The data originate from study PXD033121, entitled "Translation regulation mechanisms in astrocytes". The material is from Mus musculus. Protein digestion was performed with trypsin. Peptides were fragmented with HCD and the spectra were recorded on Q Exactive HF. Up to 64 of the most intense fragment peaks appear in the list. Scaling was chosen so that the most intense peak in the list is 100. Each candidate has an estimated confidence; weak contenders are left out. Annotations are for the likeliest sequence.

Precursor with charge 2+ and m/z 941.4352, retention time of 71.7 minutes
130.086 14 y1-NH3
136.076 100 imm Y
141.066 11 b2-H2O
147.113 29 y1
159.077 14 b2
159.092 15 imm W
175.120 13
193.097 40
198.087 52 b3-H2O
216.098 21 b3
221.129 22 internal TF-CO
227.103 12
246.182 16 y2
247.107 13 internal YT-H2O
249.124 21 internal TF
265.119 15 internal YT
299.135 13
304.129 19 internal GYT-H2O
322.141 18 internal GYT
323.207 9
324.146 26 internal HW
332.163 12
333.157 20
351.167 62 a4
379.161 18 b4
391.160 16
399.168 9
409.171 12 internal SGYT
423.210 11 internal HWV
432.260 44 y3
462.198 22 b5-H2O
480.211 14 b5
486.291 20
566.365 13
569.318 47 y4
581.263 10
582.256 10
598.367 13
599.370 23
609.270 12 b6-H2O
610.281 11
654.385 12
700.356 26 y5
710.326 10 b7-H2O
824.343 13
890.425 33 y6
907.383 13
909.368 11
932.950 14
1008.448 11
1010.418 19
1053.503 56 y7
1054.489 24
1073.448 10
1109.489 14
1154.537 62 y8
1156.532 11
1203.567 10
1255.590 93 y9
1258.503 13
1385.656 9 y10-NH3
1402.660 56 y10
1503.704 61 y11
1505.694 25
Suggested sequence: ASGYTFTTYW(kyn)MHWVK
Probability correct: 90%
Lower-ranked matches: n/a
Molecular formula: C90H120N20O23S
Mass error: +0.1 ppm
Share of listed intensity explained: 70%
Backbone bonds with an ion: 13 of 14
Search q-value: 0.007
Protein's organism: Mus musculus